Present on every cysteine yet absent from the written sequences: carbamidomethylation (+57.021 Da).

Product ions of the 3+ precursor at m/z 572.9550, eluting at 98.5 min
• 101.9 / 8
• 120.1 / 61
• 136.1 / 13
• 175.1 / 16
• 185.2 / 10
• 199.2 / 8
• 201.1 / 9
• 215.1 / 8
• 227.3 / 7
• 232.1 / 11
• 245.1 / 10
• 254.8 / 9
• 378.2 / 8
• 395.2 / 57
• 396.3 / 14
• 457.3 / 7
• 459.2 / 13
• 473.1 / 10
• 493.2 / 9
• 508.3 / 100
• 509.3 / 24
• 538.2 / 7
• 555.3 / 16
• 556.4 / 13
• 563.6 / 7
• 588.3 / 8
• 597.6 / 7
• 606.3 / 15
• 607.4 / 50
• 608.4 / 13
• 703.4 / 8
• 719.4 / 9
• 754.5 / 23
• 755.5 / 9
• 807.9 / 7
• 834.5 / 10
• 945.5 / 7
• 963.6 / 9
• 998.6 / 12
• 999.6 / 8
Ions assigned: 508.3 is y_4 | 120.1 is imm. F | 395.2 is y_3 | 607.4 is y_5 | 509.3 is y_4 isotope | 754.5 is y_6 | 175.1 is y_1 | 606.3 is b_5 | 396.3 is y_3 isotope | 459.2 is b_4 | 608.4 is y_5 isotope | 136.1 is imm. Y | 998.6 is y_8 | 232.1 is y_2 | 834.5 is b_7 | 254.8 is y_4++ | 755.5 is y_6 isotope | 719.4 is b_6 | 963.6 is b_8 | 201.1 is b_2 | 215.1 is y_2-NH3 | 588.3 is b_5-H2O | 999.6 is y_8 isotope | 945.5 is b_8-H2O
Candidates, best first:
1. LSEEFIDEFVLYGR | 99%
Mods: none
Chemical formula: C80H117N17O25
Monoisotopic mass: 1715.8407 Da
Bonds covered: 11 of 13
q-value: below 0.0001
Protein match: Uncharacterized protein (TGME49_224700, S8F0H4)
Neutral mass: 1715.843 Da
Residues the ladder does not order: L1-S2

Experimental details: The sample was prepared from Toxoplasma gondii. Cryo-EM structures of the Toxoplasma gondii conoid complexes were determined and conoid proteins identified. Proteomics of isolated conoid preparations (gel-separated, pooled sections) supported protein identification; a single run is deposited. The proteins were cleaved with trypsin. Which instrument? Orbitrap Eclipse. Fragment tolerance: 0.5 m/z.